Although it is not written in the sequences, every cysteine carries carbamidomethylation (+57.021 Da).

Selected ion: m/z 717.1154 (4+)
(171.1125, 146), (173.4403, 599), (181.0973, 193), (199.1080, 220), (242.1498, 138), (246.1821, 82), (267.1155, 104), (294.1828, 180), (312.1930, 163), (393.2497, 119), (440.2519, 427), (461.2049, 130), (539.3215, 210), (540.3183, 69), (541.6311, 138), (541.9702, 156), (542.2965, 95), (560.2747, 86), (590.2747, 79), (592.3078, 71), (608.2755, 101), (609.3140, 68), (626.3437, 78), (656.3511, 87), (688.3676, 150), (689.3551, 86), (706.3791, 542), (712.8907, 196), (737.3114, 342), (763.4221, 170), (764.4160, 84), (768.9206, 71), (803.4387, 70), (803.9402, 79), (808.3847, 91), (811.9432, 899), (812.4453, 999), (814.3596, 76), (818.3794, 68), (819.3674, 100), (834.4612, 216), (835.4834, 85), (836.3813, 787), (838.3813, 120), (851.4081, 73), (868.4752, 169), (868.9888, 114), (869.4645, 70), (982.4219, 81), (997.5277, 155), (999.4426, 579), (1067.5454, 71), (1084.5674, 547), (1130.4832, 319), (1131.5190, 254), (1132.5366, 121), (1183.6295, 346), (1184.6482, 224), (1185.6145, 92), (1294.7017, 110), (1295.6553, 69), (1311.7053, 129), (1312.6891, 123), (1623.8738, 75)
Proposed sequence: DSNKYEVYMLPTLQVSYKPTDFVK
Probability correct: 0.99
Modifications: none
Molecular formula: C132H201N29O40S
Monoisotopic mass: 2864.4306 Da
Error: +0.6 ppm
Matched intensity: 78%
Backbone bonds with an ion: 17 of 23
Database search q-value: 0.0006
Measured neutral mass: 2864.432 Da
Interpreted peaks: 246.1821 = y2; 393.2497 = y3; 609.3140 = y5; 706.3791 = y6; 834.4612 = y7; 997.5277 = y8; 1084.5674 = y9; 1183.6295 = y10; 1311.7053 = y11; 656.3511 = y11++; 712.8907 = y12++; 763.4221 = y13++; 811.9432 = y14++; 541.6311 = y14+++; 868.4752 = y15++; 608.2755 = b5; 737.3114 = b6; 836.3813 = b7; 999.4426 = b8; 1130.4832 = b9; 592.3078 = y5-NH3; 688.3676 = y6-H2O; 689.3551 = y6-NH3; 1067.5454 = y9-NH3; 803.4387 = y14-NH3++; 818.3794 = b7-H2O; 819.3674 = b7-NH3; 982.4219 = b8-NH3; 808.3847 = a7; 171.1125 = internal PT-CO; 181.0973 = internal PT-H2O; 199.1080 = internal PT; 242.1498 = internal LQ; 294.1828 = internal LPT-H2O; 312.1930 = internal LPT; 440.2519 = internal PTLQ; 461.2049 = internal PTDF; 539.3215 = internal PTLQV; 560.2747 = internal PTDFV; 541.9702 = y14+++ iso1; 803.9402 = y14-NH3++ iso1; 812.4453 = y14++ iso1

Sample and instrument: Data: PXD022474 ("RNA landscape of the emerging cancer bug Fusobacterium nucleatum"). Organism of origin: Fusobacterium nucleatum subsp. nucleatum ATCC 23726. Sample details: strain: ATCC 23726. The peptides come from proteins digested with trypsin. Tandem mass spectra were obtained on Orbitrap Fusion by means of HCD fragmentation.